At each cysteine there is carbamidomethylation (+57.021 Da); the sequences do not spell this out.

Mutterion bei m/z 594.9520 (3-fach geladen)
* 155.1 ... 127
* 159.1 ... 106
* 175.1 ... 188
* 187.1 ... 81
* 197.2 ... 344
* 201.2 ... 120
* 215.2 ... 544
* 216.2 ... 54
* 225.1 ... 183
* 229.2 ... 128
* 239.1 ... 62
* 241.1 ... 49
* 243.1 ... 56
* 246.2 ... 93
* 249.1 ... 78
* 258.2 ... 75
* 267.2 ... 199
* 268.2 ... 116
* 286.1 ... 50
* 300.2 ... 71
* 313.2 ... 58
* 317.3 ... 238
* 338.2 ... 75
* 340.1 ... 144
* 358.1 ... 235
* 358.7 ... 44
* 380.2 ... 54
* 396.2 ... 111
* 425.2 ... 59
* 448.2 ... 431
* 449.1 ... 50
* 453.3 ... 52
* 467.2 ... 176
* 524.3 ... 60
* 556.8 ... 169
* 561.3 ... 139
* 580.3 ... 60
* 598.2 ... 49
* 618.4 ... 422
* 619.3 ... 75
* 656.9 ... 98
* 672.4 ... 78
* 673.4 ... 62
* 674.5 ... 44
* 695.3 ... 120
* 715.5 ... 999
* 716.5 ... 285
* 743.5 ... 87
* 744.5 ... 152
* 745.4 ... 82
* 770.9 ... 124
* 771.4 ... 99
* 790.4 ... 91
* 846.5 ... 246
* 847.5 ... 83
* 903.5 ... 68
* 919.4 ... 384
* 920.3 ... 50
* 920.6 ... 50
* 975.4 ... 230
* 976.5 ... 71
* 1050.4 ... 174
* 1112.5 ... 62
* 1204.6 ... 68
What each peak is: y3^2 at 159.1; y1 at 175.1; a2 at 215.2; b2-H2O at 225.1; y2-NH3 at 229.2; b2 at 243.1; y2 at 246.2; y3-NH3 at 300.2; y3 at 317.3; b3-H2O at 340.1; b3 at 358.1; y4 at 448.2; y4+i at 449.1; b4-H2O at 453.3; b5-H2O at 524.3; y10^2 at 556.8; y5 at 561.3; y6 at 618.4; y6+i at 619.3; y12^2 at 656.9; y7 at 715.5; y7+i at 716.5; y14^2 at 770.9; b7-H2O at 790.4; y8 at 846.5; y8+i at 847.5; b8-H2O at 919.4; b8-H2O+i at 920.3; y9 at 975.4; y9+i at 976.5; b9-H2O at 1050.4; y10 at 1112.5; b11-H2O at 1204.6
Candidates, best first:
- ELDLAEHEMPGLMAAR, 99%
Molecular formula: C75H123N21O25S2; Calculated monoisotopic mass: 1781.8440 Da; Error: -5.5 ppm; Intensity explained: 69%; Bond coverage: 13 of 15; Observed mass: 1781.834 Da; Order taken from the database: E1-L2, A5-E6

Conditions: Organism of origin: Prymnesium parvum. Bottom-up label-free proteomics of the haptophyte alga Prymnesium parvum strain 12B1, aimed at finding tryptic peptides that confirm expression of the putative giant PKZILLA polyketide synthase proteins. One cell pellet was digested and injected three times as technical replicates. Experimental condition: strain: 12B1; material: lyophilized cell pellet; extract: tryptic peptides (urea/SDS lysate). The digesting enzyme was trypsin. The instrument was Orbitrap Fusion, and the fragmentation method was HCD. Fragments were measured at unit resolution, so match them within 0.5 m/z.